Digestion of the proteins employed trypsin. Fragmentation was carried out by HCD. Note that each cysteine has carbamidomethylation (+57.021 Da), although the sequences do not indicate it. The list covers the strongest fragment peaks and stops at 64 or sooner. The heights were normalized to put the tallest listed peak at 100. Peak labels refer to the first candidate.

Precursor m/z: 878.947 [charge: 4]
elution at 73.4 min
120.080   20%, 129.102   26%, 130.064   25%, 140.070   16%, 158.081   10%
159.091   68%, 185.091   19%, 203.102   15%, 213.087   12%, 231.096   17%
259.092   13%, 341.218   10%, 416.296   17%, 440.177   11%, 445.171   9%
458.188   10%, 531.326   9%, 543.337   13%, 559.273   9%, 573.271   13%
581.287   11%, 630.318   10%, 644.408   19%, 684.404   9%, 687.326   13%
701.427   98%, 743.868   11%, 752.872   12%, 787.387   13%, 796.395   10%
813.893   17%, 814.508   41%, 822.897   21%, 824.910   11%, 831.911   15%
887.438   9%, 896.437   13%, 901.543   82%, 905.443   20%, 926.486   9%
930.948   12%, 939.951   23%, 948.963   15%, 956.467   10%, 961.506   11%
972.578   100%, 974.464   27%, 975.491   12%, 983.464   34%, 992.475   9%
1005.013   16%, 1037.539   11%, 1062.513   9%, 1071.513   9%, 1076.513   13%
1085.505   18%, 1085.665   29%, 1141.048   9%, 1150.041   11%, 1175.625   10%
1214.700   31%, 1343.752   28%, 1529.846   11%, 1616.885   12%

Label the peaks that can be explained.
  416.296 y3 +RLK
  531.326 y4 +D
  644.408 y5 +L
  701.427 y6 +G
  814.508 y7 +L
  901.543 y8 +S
  972.578 y9 +A
  1085.665 y10 +L
  543.337 y10++
  1214.700 y11 +E
  1343.752 y12 +E
  1529.846 y13 +W
  1616.885 y14 +S
  961.506 y17++ +AFS
  1005.013 y18++ +S
  1175.625 y21++ +LDL
  975.491 y27+++
  231.096 b2 +ET
  752.872 b15++
  796.395 b16++ +S
  831.911 b17++ +A
  905.443 b18++ +F
  948.963 b19++ +S
  992.475 b20++ +S
  1085.505 b21++ +W
  1150.041 b22++ +E
  129.102 y1-H2O
  684.404 y6-NH3
  213.087 b2-H2O
  458.188 b5-H2O
  573.271 b12-H2O++
  687.326 b14-H2O++
  743.868 b15-H2O++
  787.387 b16-H2O++
  822.897 b17-H2O++
  896.437 b18-H2O++
  939.951 b19-H2O++
  983.464 b20-H2O++
  1076.513 b21-H2O++
  1141.048 b22-H2O++
  203.102 a2
  259.092 internal EE
  445.171 internal WEE
  120.080 imm(F)
  159.091 imm(W)

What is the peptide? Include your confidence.
ETSSALTHAGAHLDLSAFSSWEELASLGLDRLK
Posterior probability: 99%

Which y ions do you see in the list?
y3, y4, y5, y6, y7, y8, y9, y10, y11, y12, y13, y14, y17, y18, y21 and y27.